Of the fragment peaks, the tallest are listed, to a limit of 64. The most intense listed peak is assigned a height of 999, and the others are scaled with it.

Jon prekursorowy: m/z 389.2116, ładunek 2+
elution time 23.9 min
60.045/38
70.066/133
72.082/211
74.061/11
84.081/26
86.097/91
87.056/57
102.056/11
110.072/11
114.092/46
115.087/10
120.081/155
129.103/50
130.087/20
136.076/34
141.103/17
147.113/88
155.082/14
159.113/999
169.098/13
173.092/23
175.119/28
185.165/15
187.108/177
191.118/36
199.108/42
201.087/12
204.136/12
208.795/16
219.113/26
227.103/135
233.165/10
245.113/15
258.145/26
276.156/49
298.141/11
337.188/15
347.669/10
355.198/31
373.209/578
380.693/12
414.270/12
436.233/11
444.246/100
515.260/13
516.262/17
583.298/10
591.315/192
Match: SVFAPEK
Probability: 98%
Mods: none | Molecular formula: C36H56N8O11 | Precursor mass error: +2.3 ppm | Explained intensity: 86% | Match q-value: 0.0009 | Observed mass: 776.409 Da | Order not shown by the fragments: S1-V2
Assigned peaks:
147.113 y1
276.156 y2
373.209 y3
444.246 y4
591.315 y5
187.108 b2
129.103 y1-H2O
130.087 y1-NH3
258.145 y2-H2O
355.198 y3-H2O
169.098 b2-H2O
60.045 a1
159.113 a2
191.118 int. FA-CO
199.108 int. PE-CO
219.113 int. FA
227.103 int. PE
298.141 int. APE
70.066 Imm-P
72.082 Imm-V
84.081 Imm-K-NH3
102.056 Imm-E
120.081 Imm-F

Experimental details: Taxon: Burkholderia sp. H5.7(2011). Conditions of this sample: strain: SRS-46; genome: SAMN08567954; material: cells; treatment: untreated (no uranium); dose: 0 µM uranium; time: 1 day; medium: 4 M medium with 0.04% yeast extract. Digestion protease: trypsin. Mass spectrometer: Q Exactive.